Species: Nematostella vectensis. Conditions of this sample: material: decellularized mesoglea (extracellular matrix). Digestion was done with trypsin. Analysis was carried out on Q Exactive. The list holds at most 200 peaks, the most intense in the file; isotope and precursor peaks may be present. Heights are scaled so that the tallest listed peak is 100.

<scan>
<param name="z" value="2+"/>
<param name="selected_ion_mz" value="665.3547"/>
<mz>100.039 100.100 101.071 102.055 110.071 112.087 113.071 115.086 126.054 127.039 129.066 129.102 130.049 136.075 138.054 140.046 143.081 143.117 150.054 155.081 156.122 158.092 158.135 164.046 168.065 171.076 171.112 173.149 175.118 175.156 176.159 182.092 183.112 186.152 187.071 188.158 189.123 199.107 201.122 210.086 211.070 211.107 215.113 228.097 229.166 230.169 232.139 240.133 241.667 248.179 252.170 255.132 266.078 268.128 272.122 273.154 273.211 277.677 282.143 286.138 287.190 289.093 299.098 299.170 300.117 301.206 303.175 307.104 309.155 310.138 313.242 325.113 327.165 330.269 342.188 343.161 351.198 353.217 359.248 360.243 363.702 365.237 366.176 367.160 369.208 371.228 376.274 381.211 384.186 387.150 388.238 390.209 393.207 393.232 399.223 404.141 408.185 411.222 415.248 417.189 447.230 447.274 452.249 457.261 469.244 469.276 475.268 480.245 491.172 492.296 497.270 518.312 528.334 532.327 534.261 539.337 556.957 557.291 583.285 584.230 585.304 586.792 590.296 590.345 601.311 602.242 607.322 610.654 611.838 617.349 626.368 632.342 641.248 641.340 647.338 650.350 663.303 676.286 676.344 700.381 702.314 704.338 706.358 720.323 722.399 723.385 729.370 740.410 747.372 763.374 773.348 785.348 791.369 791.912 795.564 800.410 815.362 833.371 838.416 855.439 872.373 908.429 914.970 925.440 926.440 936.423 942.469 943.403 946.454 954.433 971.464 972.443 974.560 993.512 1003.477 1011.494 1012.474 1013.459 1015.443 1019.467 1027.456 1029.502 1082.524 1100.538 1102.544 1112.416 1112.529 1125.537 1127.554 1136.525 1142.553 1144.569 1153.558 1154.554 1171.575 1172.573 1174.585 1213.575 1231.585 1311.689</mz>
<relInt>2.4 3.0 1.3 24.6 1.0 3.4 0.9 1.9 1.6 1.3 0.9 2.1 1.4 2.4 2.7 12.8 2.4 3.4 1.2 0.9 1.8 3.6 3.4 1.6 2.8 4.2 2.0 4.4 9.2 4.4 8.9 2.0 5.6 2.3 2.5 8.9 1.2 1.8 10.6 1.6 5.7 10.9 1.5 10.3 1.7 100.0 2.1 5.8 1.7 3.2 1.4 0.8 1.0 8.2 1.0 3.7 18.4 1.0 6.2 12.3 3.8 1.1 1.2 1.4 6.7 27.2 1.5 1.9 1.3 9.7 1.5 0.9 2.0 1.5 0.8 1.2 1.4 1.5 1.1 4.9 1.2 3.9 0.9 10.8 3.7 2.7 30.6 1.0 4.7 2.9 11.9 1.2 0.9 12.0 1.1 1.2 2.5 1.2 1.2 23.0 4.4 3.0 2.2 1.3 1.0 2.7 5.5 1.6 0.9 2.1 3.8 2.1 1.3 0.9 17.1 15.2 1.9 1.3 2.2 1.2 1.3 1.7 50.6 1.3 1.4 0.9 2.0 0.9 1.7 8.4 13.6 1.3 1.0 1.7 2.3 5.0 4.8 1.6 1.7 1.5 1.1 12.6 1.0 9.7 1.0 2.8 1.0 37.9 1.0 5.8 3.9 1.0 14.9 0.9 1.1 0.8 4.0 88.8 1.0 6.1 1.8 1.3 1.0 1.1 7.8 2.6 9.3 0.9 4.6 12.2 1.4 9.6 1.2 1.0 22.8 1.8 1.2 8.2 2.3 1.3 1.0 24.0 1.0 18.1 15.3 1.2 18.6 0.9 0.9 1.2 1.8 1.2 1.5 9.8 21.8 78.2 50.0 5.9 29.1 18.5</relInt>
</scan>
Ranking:
1. [TMT6plex]-ASSDNSYK[TMT6plex] [99%]
Precursor mass error: -2.2 ppm
Share of listed intensity explained: 33%
Cleavages seen: 7 of 7
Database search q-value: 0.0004
Taxon: Nematostella vectensis
Observed mass: 1328.695 Da
Assignments:
  230.169 whole tag
  590.296 b4
  740.410 y4
  376.274 y1
  301.206 b1
  1029.502 y7
  273.211 a1
  539.337 y2
  791.369 b6
  626.368 y3
  704.338 b5
  954.433 b7
  388.238 b2
  942.469 y6
  926.440 a7
  855.439 y5
  763.374 a6
  475.268 b3
  360.243 a2
  447.274 a3
  723.385 y4-17
  936.423 b7-18
  136.075 Imm-Y
  1011.494 y7-18
  676.344 a5
  457.261 b3-18
  1012.474 y7-17
  404.141 internal-SSDN
  925.440 y6-17
  359.248 y1-17
  722.399 y4-18
  838.416 y5-17